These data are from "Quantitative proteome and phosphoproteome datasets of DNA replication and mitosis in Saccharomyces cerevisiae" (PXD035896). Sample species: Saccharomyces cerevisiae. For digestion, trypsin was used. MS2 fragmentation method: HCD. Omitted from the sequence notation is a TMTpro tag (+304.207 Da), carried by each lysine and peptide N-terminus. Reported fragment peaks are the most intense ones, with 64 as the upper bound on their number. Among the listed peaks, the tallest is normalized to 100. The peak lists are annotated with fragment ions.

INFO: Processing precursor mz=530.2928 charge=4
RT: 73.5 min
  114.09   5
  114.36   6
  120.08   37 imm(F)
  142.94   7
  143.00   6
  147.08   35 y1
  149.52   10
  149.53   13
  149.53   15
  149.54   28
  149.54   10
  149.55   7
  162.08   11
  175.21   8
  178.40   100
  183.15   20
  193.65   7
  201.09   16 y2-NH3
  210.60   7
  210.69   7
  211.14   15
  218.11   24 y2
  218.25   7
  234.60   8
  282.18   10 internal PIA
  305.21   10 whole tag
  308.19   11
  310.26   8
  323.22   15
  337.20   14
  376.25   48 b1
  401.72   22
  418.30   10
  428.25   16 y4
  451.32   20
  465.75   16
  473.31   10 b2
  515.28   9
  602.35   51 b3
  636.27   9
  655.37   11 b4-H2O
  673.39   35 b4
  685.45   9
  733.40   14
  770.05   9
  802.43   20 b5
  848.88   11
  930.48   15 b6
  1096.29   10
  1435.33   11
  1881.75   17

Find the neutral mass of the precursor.
Taking the proton mass 1.00728 off the m/z and then multiplying by 4 gives 2117.142 Da.

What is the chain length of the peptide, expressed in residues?
Residue count: 18.

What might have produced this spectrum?
APEAEQVLSAAATFPIAQ
Confidence: 99%
Other contenders: -